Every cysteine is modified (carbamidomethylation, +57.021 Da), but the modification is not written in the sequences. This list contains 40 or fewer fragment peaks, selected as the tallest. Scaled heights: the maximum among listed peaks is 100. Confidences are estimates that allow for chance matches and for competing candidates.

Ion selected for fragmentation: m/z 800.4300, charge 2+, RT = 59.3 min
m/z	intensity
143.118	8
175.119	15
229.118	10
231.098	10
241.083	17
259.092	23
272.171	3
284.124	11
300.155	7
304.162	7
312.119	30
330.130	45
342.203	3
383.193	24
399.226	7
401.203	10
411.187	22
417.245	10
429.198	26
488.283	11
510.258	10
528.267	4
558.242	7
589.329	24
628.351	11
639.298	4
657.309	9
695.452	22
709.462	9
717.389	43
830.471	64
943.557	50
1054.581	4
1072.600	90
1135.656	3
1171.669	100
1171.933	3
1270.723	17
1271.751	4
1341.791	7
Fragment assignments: 175.119 y1 +R; 304.162 y2 +E; 417.245 y3 +L; 488.283 y4 +A; 589.329 y5 +T; 717.389 y6 +Q; 830.471 y7 +L; 943.557 y8 +I; 1072.600 y9 +E; 1171.669 y10 +V; 259.092 b2 +EE; 330.130 b3 +A; 429.198 b4 +V; 528.267 b5 +V; 657.309 b6 +E; 1054.581 y9-18; 241.083 b2-18; 312.119 b3-18; 411.187 b4-18; 510.258 b5-18; 639.298 b6-18; 231.098 a2; 401.203 a4; 229.118 VE internal; 300.155 EAV internal; 342.203 VEI internal; 399.226 EAVV internal
Top candidate: EEAVVEILQTALER
Conf.: 99%
PTMs: none; Chemical formula: C69H118N18O25; Monoisotopic mass: 1598.8516 Da; Explained intensity: 84%; From protein: Translin-associated factor X-interacting protein 1 (TSNAXIP1, Q2TAA8); Protein positions: 627-640; Observed mass: 1598.845 Da; Residues the ladder does not order: none

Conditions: The sample analysed here came from Homo sapiens. Protein cleavage by trypsin. Spectra were acquired by HCD fragmentation.